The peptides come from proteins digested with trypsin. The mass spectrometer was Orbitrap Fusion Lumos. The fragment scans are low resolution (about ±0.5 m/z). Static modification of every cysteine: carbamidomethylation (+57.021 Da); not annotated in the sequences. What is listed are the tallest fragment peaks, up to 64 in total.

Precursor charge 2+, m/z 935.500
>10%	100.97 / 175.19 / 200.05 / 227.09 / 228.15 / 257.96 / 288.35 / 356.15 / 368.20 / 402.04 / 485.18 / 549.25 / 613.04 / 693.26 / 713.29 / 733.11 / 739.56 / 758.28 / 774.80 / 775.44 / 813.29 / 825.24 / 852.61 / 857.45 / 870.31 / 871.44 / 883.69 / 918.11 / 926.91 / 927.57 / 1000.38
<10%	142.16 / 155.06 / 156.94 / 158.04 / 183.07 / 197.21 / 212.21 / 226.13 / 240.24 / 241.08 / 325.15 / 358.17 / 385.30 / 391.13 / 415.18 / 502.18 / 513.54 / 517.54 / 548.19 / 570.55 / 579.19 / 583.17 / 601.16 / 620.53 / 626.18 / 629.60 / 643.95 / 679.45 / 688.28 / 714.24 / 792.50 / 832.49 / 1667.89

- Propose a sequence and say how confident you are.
  NLQEQTRPKPEFNIR (secure)

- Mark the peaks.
  175.19 [y1 +R]; 288.35 [y2 +I]; 402.04 [y3 +N]; 549.25 [y4 +F]; 775.44 [y6 +PE]; 1000.38 [y8 +PK]; 579.19 [y9++ +R]; 629.60 [y10++ +T]; 693.26 [y11++ +Q]; 228.15 [b2 +NL]; 356.15 [b3 +Q]; 485.18 [b4 +E]; 613.04 [b5 +Q]; 870.31 [b7 +TR]; 548.19 [b9++ +PK]; 156.94 [y1-H2O]; 385.30 [y3-NH3]; 620.53 [y10-H2O++]; 200.05 [a2]; 1667.89 [a14]; 758.28 [y6-NH3 or y12++]; 926.91 [parent-H2O++]; 871.44 [b7 isotope]

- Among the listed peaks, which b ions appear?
  b2, b3, b4, b5, b7 and b9.

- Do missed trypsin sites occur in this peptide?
  The peptide contains none.

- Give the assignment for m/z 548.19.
  That's b9++ at m/z 548.19, in other words the first 9 residues (NLQEQTRPK), charge 2+.

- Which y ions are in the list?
  y1, y2, y3, y4, y6, y8, y9, y10 and y11.